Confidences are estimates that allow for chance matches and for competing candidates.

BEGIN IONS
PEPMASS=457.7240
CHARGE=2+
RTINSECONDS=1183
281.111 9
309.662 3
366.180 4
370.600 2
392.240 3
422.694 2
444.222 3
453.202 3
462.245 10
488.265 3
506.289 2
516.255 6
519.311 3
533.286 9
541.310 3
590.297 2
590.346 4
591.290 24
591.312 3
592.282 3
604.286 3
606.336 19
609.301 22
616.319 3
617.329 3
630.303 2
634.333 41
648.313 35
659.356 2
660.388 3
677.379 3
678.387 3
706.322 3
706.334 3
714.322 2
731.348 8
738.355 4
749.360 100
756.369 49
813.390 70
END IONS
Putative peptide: TGFRATDF
Estimated probability: 99%
Modifications: none
Calculated monoisotopic mass: 913.4294 Da
Mass error: +4.4 ppm
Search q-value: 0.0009
Source protein: SEC24 homolog D, COPII coat complex component (Sec24d, Q6NXL1)
Residues: 697-704
Protein's organism: Mus musculus
Residues whose order the peaks leave open: none
Peak identities: b7 at 749.360, y7 at 813.390, y6 at 756.369, b6 at 634.333, y5-H2O at 591.290, y5 at 609.301, a6 at 606.336, b4 at 462.245, b5 at 533.286, y2 at 281.111, b7-H2O at 731.348, b5-NH3 at 516.255, b7-H2O^2+ at 366.180, y6-H2O at 738.355, y4 at 453.202, internal RATD at 444.222, b6-H2O at 616.319

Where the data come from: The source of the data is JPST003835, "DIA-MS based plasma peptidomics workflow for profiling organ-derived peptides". The sample originates from Mus musculus. Conditions of this sample: material: plasma; extract: endogenous peptide extract. No digest: the peptides were measured without adding a protease. Which instrument? timsTOF HT.